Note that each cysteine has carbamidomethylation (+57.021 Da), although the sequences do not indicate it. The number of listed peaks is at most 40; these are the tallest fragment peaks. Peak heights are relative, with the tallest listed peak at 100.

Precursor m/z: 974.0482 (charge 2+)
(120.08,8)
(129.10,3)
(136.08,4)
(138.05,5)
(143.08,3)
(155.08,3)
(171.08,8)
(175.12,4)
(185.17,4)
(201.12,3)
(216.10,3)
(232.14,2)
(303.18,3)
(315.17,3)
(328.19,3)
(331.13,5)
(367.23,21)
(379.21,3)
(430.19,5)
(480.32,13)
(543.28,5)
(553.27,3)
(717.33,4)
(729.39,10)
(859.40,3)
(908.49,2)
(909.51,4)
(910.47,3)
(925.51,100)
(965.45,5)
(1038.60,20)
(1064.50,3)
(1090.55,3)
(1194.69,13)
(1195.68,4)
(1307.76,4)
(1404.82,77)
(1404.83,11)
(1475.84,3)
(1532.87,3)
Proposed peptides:
- VLDSGAPIK[Formyl]IPVGPETLGR, 90%
Formula: C87H147N23O27
Monoisotopic mass: 1946.0837 Da
Share of listed intensity explained: 77%
Backbone bonds with an ion: 11 of 18
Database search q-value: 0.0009
Taxon: Homo sapiens
Neutral mass: 1946.082 Da
Explained peaks:
ion	m/z
internal GP	155.08
y1	175.12
a2	185.17
internal SGA	216.10
y2	232.14
b3	328.19
internal DSGA	331.13
internal PIK[Formyl]	367.23
internal PIK[Formyl]I	480.32
b6	543.28
y7	729.39
y9-NH3	908.49
b9	909.51
y9	925.51
y10	1038.60
y11	1194.69
y12	1307.76
y13	1404.82
y14	1475.84
y15	1532.87

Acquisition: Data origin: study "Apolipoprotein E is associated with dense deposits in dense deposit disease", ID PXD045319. Sample organism: Homo sapiens. The study compares the glomerular proteome of two forms of C3 glomerulopathy, dense deposit disease and C3 glomerulonephritis, to explain why deposits appear dense only in dense deposit disease. Glomeruli were laser-microdissected from kidney biopsies of patient cases and controls and analysed by label-free LC-MS/MS. Conditions of this sample: material: laser-microdissected glomeruli (FFPE kidney biopsy). Enzymatic digestion was performed using trypsin.